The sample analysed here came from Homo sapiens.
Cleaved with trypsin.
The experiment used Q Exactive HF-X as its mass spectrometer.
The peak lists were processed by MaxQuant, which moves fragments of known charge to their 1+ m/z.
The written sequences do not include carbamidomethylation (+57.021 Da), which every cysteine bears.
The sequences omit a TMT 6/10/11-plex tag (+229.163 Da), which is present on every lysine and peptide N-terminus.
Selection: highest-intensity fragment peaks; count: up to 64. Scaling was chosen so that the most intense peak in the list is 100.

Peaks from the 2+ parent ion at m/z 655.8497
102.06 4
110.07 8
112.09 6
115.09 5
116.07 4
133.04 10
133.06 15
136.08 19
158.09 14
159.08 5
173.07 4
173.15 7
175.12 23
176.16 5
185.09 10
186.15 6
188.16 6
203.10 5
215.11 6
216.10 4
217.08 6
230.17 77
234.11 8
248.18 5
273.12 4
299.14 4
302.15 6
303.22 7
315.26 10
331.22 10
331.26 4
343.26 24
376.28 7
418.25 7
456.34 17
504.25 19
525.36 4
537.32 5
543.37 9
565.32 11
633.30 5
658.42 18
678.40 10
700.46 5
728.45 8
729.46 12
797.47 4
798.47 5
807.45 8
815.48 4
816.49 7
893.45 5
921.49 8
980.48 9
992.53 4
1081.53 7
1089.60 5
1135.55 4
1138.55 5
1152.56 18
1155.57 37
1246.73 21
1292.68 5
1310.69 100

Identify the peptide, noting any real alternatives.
{"TSFLEGGASGR": "99%"}

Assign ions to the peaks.
102.06 is Imm-E; 112.09 is Imm-R-NH3; 158.09 is y1-NH3; 175.12 is y1; 215.11 is y2-NH3; 216.10 is internal GAS; 230.17 is tag ion; 273.12 is internal GGAS; 302.15 is y3-NH3; 303.22 is a1; 331.22 is b1; 418.25 is b2; 504.25 is y6; 537.32 is a3; 565.32 is b3; 633.30 is y7; 678.40 is b4; 807.45 is b5; 893.45 is y9; 921.49 is b7; 980.48 is y10; 992.53 is b8; 1310.69 is p

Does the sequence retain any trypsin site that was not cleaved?
There are none.

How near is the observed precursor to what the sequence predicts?
The error is +1.5 ppm relative to the theoretical m/z of 655.8487.